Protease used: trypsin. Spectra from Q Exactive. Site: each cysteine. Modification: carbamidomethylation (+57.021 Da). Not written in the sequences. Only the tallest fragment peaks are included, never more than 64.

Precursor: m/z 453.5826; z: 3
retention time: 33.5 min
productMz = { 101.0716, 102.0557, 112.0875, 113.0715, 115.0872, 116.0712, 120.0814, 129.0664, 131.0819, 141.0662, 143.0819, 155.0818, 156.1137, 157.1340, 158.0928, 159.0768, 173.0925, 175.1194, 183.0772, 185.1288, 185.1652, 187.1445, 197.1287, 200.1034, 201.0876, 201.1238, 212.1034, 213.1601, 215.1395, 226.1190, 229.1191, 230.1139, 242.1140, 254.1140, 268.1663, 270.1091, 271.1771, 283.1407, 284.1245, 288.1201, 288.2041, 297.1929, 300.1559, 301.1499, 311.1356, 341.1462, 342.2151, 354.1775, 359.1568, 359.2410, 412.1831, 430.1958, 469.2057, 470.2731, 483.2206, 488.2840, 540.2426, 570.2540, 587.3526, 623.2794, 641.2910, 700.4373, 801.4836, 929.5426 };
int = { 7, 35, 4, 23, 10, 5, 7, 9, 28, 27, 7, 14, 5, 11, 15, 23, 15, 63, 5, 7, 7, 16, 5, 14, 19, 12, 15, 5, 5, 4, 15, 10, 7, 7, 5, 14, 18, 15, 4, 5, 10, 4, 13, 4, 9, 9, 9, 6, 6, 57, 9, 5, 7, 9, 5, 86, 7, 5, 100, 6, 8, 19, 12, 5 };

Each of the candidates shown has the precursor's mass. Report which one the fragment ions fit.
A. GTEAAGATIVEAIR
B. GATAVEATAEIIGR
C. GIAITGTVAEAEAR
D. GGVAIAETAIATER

Pick A, GTEAAGATIVEAIR. b and y ion matches: 12 for A, 5 for B, 1 for C and 1 for D.

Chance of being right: 99%
Peak identities: 101.0716 internal AG-CO | 102.0557 imm. E | 112.0875 imm. R-NH3 | 115.0872 internal AA-CO | 129.0664 internal AG | 131.0819 a2 | 141.0662 b2-H2O | 143.0819 internal AA | 155.0818 internal AT-H2O | 157.1340 internal AI-CO | 158.0928 y1-NH3 | 159.0768 b2 | 173.0925 internal AT | 175.1194 y1 | 183.0772 internal EA-H2O | 185.1288 internal AI | 185.1652 internal IV-CO | 187.1445 internal TI-CO | 197.1287 internal TI-H2O | 200.1034 internal AAG | 201.0876 internal EA | 201.1238 internal VE-CO | 212.1034 internal GAT-H2O | 213.1601 internal IV | 215.1395 internal TI | 229.1191 internal VE | 230.1139 internal GAT | 270.1091 b3-H2O | 271.1771 y2-NH3 | 288.1201 b3 | 288.2041 y2 | 300.1559 internal VEA | 301.1499 internal AGAT | 341.1462 b4-H2O | 342.2151 y3-NH3 | 359.1568 b4 | 359.2410 y3 | 412.1831 b5-H2O | 430.1958 b5 | 469.2057 b6-H2O | 470.2731 y4-H2O | 488.2840 y4 | 540.2426 b7-H2O | 587.3526 y5 | 641.2910 b8-H2O | 700.4373 y6 | 801.4836 y7 | 929.5426 y9